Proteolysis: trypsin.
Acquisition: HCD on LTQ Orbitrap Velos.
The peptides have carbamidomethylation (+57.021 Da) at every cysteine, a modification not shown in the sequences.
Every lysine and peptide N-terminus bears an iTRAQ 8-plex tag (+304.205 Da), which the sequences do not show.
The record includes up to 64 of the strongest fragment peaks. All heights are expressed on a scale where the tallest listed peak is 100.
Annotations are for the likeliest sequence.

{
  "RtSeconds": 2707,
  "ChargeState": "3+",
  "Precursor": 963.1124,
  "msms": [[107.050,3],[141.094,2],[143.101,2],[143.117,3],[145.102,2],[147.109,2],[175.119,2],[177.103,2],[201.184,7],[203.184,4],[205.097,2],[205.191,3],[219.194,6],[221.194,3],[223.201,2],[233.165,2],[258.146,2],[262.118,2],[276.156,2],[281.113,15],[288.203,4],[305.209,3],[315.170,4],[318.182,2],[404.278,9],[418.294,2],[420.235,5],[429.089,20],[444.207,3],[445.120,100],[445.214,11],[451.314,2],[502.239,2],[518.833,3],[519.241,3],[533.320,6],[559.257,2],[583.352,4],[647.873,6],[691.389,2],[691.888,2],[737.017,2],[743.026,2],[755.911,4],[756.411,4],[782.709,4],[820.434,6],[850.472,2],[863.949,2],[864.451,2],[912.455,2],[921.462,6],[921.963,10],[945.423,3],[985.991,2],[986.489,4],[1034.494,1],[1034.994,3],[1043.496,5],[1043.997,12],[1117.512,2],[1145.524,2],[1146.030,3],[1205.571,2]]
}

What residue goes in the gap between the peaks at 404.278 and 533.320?
The peaks are 129.042 apart, matching glutamate (E) with residue mass 129.043.

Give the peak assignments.
y2 281.113
b1 404.278
b2 533.320
b4++ 518.833
b5++ 583.352
b6++ 647.873
b7++ 691.389
b8++ 755.911
b9++ 820.434
b10++ 863.949
b11++ 921.462
b12++ 985.991
b13++ 1043.496
b15++ 1145.524
b11-H2O++ 912.455
b13-H2O++ 1034.494
b13-NH3++ 1034.994
GFG internal 262.118
FGL internal 318.182
whole tag 305.209
b7++ 13C 691.888
b8++ 13C 756.411
b10++ 13C 864.451
b11++ 13C 921.963
b12++ 13C 986.489
b13++ 13C 1043.997
b15++ 13C 1146.030

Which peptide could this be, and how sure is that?
1. VEAKEESEESDEDM(ox)GFGLFD [confident]

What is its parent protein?
Large ribosomal subunit protein uL10 (Rplp0, P19945, Rattus norvegicus), residues 298 to 317.